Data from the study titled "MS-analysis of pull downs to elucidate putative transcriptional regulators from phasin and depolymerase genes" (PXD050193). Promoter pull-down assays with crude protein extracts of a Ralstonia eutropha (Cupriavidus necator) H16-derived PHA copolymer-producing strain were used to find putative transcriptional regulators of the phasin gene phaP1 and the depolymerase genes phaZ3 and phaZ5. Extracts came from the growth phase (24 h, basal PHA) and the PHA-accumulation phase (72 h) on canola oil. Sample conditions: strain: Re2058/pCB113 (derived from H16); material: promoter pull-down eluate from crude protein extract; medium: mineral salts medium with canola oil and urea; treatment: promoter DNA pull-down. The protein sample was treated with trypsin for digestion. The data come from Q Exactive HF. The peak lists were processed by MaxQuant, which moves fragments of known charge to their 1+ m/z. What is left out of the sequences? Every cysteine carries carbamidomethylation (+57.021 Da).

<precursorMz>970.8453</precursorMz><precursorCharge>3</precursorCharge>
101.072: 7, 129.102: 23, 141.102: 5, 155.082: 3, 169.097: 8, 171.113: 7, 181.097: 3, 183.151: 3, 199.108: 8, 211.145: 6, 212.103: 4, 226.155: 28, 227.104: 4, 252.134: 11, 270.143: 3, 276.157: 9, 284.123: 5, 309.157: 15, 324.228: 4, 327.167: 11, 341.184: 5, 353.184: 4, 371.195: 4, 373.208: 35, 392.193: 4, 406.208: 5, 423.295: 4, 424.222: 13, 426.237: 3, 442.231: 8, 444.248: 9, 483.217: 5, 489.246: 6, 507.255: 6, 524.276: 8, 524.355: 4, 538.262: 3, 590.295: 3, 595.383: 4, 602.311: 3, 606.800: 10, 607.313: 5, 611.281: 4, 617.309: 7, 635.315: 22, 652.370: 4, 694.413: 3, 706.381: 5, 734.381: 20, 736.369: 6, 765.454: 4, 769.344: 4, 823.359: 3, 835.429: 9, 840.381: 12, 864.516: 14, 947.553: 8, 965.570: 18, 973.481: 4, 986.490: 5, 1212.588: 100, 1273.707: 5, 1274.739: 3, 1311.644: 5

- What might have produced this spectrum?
  APATTPLLVTPPGGPTQVPEGAQQSAAPKQ(+0.98)
Probability correct: 95%

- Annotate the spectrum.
  1212.59 y12 | 373.21 y3 | 226.16 internal PK | 965.57 b10 | 309.16 internal PPGG | 864.52 b9 | 424.22 b5-H2O | 252.13 internal PPG | 327.17 internal PTQ | 606.80 y12^2+ | 276.16 y2 | 444.25 y4 | 199.11 internal TP | 947.55 b10-H2O | 442.23 b5 | 169.10 b2 | 101.07 imm. Q | 171.11 internal TP-CO | 507.26 internal PPGGPT | 211.15 internal PL | 284.12 internal PEG | 986.49 y10 | 483.22 internal PEGAQ | 1311.64 y13 | 1273.71 b14 | 341.18 b4 | 141.10 a2 | 406.21 internal PPGGP | 765.45 b8 | 353.18 internal TPPG | 611.28 internal PEGAQQ | 973.48 y20^2+ | 227.10 internal PE | 371.20 internal PATT | 324.23 internal PLL | 423.30 internal PLLV | 652.37 b7 | 212.10 internal PGG | 181.10 internal TP-H2O | 270.14 internal PAT | 602.31 y6 | 538.26 internal PGGPTQ | 155.08 internal PG | 183.15 internal PL-CO | 426.24 y4-H2O